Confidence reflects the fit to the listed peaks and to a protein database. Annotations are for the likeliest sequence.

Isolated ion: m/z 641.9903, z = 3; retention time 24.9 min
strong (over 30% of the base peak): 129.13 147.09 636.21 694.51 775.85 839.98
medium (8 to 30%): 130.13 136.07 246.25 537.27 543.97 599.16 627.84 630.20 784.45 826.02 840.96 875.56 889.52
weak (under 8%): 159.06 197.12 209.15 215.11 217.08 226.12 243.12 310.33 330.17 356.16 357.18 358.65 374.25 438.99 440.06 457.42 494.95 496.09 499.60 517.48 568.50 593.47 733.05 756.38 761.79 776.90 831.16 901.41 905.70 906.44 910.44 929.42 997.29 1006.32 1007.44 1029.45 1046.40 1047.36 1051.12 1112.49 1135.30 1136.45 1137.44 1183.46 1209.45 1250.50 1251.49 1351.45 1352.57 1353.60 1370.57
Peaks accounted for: none
Hits: none found
Observed mass: 1922.949 Da

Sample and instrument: Digestion: trypsin. Run on Orbitrap Fusion, fragmented with HCD. Fragment tolerance: 0.5 m/z.